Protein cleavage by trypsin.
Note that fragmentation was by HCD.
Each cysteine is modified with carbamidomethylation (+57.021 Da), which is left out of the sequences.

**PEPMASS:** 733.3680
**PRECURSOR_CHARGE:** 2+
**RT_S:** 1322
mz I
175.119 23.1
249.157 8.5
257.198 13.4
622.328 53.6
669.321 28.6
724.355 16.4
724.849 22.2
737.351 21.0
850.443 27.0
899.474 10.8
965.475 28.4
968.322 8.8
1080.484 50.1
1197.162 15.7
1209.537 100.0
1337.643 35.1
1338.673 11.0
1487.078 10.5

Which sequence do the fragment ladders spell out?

Precursor (2+) at m/z 733.3680: neutral mass 1464.721 Da.

y series, C-terminal residue first, counted from water plus a proton (19.018):
y1 175.119: +156.101 = R
y(n) 622.328: +447.209 = a gap that this step does not resolve
y(n) 737.351: +115.023 = D
y(n) 850.443: +113.092 = L/I
y(n) 965.475: +115.032 = D
y(n) 1080.484: +115.009 = D
y(n) 1209.537: +129.053 = E
y(n) 1337.643: +128.106 = K
Last y ion to MH+: 128.09 = K

Reading, N- to C-terminus: KKEDDLD<gap 447.209>R (unresolved stretches are given as masses). Mass does not tell L from I, so L stands for either.

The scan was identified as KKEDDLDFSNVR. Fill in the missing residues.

447.209: FSNV, 447.212 by calculation
The whole peptide comes to 1464.721 Da, against 1464.721 measured.

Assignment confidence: confident
What each peak is: 175.12 = y1, 622.33 = y5, 737.35 = y6, 850.44 = y7, 965.48 = y8, 1080.48 = y9, 1209.54 = y10, 1337.64 = y11, 669.32 = y11++, 257.20 = b2, 724.36 = parent-H2O++, 724.85 = parent-NH3++